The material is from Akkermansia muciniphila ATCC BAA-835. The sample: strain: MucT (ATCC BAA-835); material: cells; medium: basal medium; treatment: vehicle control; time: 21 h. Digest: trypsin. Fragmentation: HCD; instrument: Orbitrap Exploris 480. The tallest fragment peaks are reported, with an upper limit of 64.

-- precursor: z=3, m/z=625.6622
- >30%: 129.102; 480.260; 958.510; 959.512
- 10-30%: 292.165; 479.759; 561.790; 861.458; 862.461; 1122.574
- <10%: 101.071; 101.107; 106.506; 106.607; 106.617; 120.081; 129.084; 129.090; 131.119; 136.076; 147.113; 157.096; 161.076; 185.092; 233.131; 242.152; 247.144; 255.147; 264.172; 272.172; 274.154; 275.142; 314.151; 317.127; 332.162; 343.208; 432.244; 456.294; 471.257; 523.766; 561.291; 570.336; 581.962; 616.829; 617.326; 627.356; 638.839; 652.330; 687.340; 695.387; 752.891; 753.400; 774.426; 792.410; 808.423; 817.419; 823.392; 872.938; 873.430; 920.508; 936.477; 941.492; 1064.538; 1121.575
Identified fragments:
* 147.113 = y1
* 792.410 = y8
* 920.508 = y9
* 638.839 = y12++
* 695.387 = y13++
* 752.891 = y14++
* 817.419 = y15++
* 242.152 = b2
* 129.102 = y1-H2O
* 617.326 = y6-NH3
* 808.423 = y15-H2O++
* 872.938 = y16-NH3++
* 101.071 = immonium Q
* 101.107 = immonium K
Possible peptides:
1) LQEDIDQIKSATEVASK (90%)
PTMs: none | Chemical formula: C79H135N21O31 | Calculated monoisotopic mass: 1873.9633 Da | Precursor mass error: +0.8 ppm | Cleavages seen: 7 of 16 | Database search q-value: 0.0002 | Protein match: Uncharacterized protein (Amuc_1230, B2URH0) | Position in protein: 144-160 | Neutral mass: 1873.965 Da
Further peaks fit a co-eluting peptide: KYPSFGNLAPR [z=2] - y2 272.172, b2 292.165, y3 343.208, y4 456.294, y5 570.336, y6 627.356, y7 774.426, y8 861.458, y9 958.510, y10 1121.575